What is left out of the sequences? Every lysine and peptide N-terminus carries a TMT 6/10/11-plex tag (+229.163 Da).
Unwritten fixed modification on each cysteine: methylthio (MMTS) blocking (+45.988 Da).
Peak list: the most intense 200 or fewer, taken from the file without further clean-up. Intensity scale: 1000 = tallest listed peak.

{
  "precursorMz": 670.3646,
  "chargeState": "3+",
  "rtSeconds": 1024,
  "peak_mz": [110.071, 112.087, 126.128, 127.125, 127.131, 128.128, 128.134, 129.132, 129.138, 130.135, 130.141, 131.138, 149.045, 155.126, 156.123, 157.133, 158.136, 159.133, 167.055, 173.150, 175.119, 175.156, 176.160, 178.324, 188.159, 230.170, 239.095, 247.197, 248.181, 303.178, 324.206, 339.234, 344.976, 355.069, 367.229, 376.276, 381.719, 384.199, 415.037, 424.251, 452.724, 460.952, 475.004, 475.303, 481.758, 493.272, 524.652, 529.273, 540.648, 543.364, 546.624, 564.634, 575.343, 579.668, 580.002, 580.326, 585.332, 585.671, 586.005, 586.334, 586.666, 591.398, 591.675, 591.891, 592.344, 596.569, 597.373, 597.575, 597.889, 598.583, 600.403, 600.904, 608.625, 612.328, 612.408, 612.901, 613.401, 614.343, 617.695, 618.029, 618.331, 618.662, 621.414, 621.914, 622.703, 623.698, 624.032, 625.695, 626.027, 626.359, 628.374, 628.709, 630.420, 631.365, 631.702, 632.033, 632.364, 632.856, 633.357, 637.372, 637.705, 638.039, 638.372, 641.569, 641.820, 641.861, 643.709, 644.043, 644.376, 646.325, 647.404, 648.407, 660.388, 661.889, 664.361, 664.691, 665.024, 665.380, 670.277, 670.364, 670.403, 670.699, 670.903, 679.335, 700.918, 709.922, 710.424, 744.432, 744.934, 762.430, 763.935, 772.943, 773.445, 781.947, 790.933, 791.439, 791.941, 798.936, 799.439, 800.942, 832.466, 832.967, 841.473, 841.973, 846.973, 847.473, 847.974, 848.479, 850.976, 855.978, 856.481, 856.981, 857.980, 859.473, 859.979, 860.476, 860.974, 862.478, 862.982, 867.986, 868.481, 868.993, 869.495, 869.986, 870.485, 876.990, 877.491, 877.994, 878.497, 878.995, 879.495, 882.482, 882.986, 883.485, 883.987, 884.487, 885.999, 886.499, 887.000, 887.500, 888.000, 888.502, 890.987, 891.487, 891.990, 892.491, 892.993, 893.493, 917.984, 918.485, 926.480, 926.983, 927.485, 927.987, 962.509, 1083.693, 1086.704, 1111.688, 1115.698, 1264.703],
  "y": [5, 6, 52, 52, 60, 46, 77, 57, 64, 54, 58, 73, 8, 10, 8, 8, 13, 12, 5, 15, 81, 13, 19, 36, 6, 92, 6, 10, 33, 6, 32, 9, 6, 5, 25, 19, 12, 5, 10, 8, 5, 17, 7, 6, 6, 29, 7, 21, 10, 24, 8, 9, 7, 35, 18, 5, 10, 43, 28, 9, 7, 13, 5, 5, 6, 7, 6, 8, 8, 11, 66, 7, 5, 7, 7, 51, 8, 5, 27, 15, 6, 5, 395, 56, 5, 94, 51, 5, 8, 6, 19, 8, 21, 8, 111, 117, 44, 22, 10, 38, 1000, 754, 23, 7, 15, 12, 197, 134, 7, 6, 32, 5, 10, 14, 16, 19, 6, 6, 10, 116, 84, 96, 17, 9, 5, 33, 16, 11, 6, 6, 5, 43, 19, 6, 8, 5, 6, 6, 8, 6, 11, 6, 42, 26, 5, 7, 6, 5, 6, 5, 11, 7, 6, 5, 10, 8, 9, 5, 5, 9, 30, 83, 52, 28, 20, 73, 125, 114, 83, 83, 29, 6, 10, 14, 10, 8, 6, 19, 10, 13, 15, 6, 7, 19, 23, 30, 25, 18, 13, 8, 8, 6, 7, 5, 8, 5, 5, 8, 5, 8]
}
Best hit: HGS[Phospho]VKAEDKDR [99%]
Mods: phosphorylation on S3 | Formula: C74[13C]12H145N21[15N]3O28P | Theoretical neutral mass: 2008.0711 Da | Matched intensity: 49% | Bonds covered: 8 of 10 | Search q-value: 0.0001 | Residues the ladder does not order: A6-E7, K9-D10
Assigned peaks: 175.119 y1, 647.404 y3, 324.206 y3++, 762.430 y4, 381.719 y4++, 962.509 y6, 481.758 y6++, 660.388 y7++, 709.922 y8++, 367.229 b1, 424.251 b2, 917.984 b10++, 700.918 y8-H2O++, 772.943 y10-H3PO4++, 493.272 b3-H3PO4, 592.344 b4-H3PO4, 475.303 b5-H3PO4++, 575.343 b7-H3PO4++, 1264.703 b8-H3PO4, 632.856 b8-H3PO4++, 868.993 b10-H3PO4++, 339.234 a1, 637.705 parent-H3PO4+++, 664.361 parent-H2O+++, 670.364 parent+++, 110.071 imm(H), 112.087 imm(R-NH3), 230.170 whole tag, 126.128 reporter, 127.125 reporter, 127.131 reporter, 128.128 reporter, 128.134 reporter, 129.132 reporter, 129.138 reporter, 130.135 reporter, 130.141 reporter, 131.138 reporter, 633.357 b8-H3PO4++ isotope, 638.039 parent-H3PO4+++ isotope, 638.372 parent-H3PO4+++ 2nd isotope, 648.407 y3 isotope, 664.691 parent-H2O+++ isotope, 665.024 parent-H2O+++ 2nd isotope, 670.699 parent+++ isotope, 710.424 y8++ isotope, 773.445 y10-H3PO4++ isotope, 869.495 b10-H3PO4++ isotope, 918.485 b10++ isotope

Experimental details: Source species: Mus musculus. Digestion enzyme: trypsin. The instrument used was Orbitrap Fusion Lumos.